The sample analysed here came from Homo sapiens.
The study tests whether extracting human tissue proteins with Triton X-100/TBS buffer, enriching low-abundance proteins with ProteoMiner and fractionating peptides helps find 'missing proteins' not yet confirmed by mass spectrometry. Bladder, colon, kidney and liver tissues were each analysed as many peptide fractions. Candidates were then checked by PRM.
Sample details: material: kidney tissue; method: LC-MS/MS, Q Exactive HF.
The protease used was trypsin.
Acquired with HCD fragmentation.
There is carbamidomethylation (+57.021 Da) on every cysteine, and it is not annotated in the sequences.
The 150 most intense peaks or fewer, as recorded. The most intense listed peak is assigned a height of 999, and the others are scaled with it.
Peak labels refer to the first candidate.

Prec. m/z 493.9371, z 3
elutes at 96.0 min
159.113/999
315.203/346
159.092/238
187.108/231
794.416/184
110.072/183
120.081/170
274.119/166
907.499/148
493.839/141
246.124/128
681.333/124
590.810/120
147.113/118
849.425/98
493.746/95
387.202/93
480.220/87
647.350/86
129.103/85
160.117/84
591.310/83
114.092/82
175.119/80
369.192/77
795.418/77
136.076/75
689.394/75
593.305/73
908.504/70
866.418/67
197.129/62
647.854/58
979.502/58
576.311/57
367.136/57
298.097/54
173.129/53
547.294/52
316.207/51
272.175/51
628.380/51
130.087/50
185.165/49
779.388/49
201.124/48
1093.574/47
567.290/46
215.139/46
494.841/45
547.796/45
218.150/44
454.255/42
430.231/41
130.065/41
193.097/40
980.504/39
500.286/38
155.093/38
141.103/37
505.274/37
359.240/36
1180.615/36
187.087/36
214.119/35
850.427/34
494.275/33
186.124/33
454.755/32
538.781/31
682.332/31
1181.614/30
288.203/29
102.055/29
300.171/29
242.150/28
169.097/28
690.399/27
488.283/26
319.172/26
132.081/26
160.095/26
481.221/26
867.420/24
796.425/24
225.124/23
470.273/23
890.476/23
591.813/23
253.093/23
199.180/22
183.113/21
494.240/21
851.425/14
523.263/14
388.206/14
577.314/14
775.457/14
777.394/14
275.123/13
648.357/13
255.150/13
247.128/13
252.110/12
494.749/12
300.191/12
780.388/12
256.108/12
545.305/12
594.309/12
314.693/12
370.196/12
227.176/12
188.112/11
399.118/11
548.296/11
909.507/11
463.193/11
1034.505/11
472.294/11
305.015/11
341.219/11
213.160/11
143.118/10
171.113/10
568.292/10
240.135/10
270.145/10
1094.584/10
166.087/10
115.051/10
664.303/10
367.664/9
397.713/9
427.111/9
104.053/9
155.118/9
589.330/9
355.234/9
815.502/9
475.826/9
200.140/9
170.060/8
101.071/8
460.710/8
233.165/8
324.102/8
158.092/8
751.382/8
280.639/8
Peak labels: y1 +K at 147.113, y2 +A at 218.150, y3 +P at 315.203, y4 +D at 430.231, y5 +H at 567.290, y6 +N at 681.333, y7 +L at 794.416, y7++ at 397.713, y8 +L at 907.499, y8++ at 454.255, y9 +W at 1093.574, y9++ at 547.294, y10 +S at 1180.615, y10++ at 590.810, y11++ +I at 647.350, b2 +SV at 187.108, b3 +I at 300.191, y1-H2O at 129.103, y1-NH3 at 130.087, y2-H2O at 200.140, y2-NH3 at 201.124, y6-NH3 at 664.303, y7-NH3 at 777.394, y8-NH3 at 890.476, y9-NH3++ at 538.781, b2-H2O at 169.097, a2 at 159.113, int(VI-CO) at 185.165, int(LL-CO) at 199.180, int(VI) at 213.160, int(LL) at 227.176, int(SW-CO) at 246.124, int(NH) at 252.110, int(HD) at 253.093, int(SW-H2O) at 256.108, int(WL-CO) at 272.175, int(SW) at 274.119, int(WL) at 300.171, int(LLN) at 341.219, int(NHD) at 367.136, int(ISW-H2O) at 369.192, int(ISW) at 387.202, int(LNHD) at 480.220, int(ISWL) at 500.286, imm H at 110.072, imm W at 159.092, imm W iso1 at 160.095, a2 iso1 at 160.117, b2 iso1 at 188.112, int(SW-CO) iso1 at 247.128, int(SW) iso1 at 275.123, y3 iso1 at 316.207, int(ISW-H2O) iso1 at 370.196, int(ISW) iso1 at 388.206, y8++ iso1 at 454.755, int(LNHD) iso1 at 481.221, y9++ iso1 at 547.796, y9++ iso2 at 548.296, y5 iso1 at 568.292, y10++ iso1 at 591.310, y10++ iso2 at 591.813, y11++ iso1 at 647.854, y11++ iso2 at 648.357, y6 iso1 at 682.332, y7 iso1 at 795.418, y7 iso2 at 796.425, y8 iso1 at 908.504, y8 iso2 at 909.507, y9 iso1 at 1094.584, y10 iso1 at 1181.614
Possible sequences:
* SVISWLLNHDPAK - high, 99%
Monoisotopic mass: 1478.7882 Da | Error: +0.9 ppm | Intensity explained: 66% | Bonds covered: 11 of 12 | Source protein: eIF-2-alpha kinase GCN2 (EIF2AK4, Q9P2K8) | Taxon: Homo sapiens | Observed mass: 1478.789 Da